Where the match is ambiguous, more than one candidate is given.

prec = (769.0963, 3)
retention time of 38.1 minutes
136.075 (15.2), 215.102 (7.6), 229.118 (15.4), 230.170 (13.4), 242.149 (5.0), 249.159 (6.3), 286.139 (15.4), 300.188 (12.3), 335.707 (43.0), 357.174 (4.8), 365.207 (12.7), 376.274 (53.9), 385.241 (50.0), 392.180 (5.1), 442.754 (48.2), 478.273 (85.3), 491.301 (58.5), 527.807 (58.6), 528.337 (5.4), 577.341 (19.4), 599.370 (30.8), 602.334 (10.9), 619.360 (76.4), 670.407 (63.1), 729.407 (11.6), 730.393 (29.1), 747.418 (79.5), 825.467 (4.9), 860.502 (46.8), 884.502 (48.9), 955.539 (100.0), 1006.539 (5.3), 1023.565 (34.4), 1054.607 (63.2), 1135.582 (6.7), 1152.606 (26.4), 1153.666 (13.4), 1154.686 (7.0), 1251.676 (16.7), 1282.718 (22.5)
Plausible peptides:
1. (tmt)-GIQAAVDAVVEYLQQN(deam)K(tmt) - 99%
Modified residues: a TMT 6/10/11-plex tag on the N-terminus, deamidation on N16 and a TMT 6/10/11-plex tag on K17
Molecular formula: C97[13C]8H171N23[15N]2O32
Calculated mass: 2304.2731 Da
Mass error: -2.6 ppm
Explained intensity: 72%
Bond coverage: 13 of 16
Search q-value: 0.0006
Source protein: Mitochondrial heat shock protein 60-like protein (CTHT_0006080, G0RYB3)
Position in protein: 145-161
Marked peaks: 376.274 y1; 491.301 y2; 619.360 y3; 747.418 y4; 860.502 y5; 1023.565 y6; 1152.606 y7; 1251.676 y8; 528.337 b3; 599.370 b4; 670.407 b5; 884.502 b7; 955.539 b8; 1054.607 b9; 1153.666 b10; 1282.718 b11; 602.334 y3-NH3; 729.407 y4-H2O; 730.393 y4-NH3; 1006.539 y6-NH3; 1135.582 y7-NH3; 215.102 internal VD; 229.118 internal VE; 242.149 internal IQ; 286.139 internal AVD; 357.174 internal AAVD; 392.180 internal VEY; 136.075 Imm-Y; 230.170 whole tag

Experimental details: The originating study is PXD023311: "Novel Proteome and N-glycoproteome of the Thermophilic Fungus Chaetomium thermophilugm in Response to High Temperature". The biological material was derived from Thermochaetoides thermophila. Experimental condition: strain: CGMCC 3.17990; material: mycelium; medium: CCM medium; time: 3 days growth; temperature: 30, 50 and 55 °C mixed in one TMT set; fraction: 12. The sample was digested using trypsin. The mass spectrometer used was Q Exactive Plus, with HCD as the fragmentation method.